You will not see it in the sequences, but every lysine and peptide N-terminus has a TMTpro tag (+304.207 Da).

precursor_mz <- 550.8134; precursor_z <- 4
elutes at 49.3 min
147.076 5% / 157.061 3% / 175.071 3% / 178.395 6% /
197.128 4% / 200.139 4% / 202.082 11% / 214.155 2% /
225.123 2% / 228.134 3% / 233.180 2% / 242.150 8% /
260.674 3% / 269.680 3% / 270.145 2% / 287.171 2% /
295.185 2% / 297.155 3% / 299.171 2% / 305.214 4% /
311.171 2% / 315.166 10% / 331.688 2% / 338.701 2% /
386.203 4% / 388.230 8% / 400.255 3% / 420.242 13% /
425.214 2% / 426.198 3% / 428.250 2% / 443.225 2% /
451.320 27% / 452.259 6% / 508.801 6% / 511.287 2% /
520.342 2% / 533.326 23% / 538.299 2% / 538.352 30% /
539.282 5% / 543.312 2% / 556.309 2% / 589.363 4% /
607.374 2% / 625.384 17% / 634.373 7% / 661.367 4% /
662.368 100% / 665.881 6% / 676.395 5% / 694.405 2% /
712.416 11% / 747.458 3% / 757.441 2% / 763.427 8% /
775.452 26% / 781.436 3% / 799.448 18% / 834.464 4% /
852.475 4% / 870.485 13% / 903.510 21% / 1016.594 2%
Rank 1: DLEIQLSNIASSSSK (99%)
Elemental formula: C82[13C]14H164N20[15N]4O33
Share of listed intensity explained: 81%
Backbone bonds with an ion: 12 of 14
Observed mass: 2199.224 Da
Explained peaks: 147.08 -> SS-CO internal | 157.06 -> SS-H2O internal | 175.07 -> SS internal | 200.14 -> NI-CO internal | 202.08 -> SN internal | 214.16 -> IQ-CO internal | 228.13 -> NI internal | 242.15 -> IQ internal | 260.67 -> y2-H2O^2 | 269.68 -> y2^2 | 297.16 -> LSN-H2O internal | 299.17 -> NIA internal | 305.21 -> cleaved tag | 315.17 -> LSN internal | 386.20 -> SNIA internal | 420.24 -> b1 | 428.25 -> LSNI internal | 443.23 -> QLSN internal | 451.32 -> y1 | 520.34 -> y2-H2O | 533.33 -> b2 | 538.35 -> y2 | 607.37 -> y3-H2O | 625.38 -> y3 | 634.37 -> a3 | 662.37 -> b3 | 694.41 -> y4-H2O | 712.42 -> y4 | 747.46 -> a4 | 757.44 -> b4-H2O | 775.45 -> b4 | 781.44 -> y5-H2O | 799.45 -> y5 | 834.46 -> y13^2 | 852.48 -> y6-H2O | 870.49 -> y6 | 903.51 -> b5 | 1016.59 -> b6

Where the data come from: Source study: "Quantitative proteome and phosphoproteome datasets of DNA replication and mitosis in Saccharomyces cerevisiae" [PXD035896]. The analysed material came from Saccharomyces cerevisiae. Sample conditions: strain: W303; material: cells; genotype: wild type; medium: YEPD (yeast extract, peptone, glucose); method: TMT isobaric labelling. Protein cleavage by trypsin. Peptides were fragmented with HCD.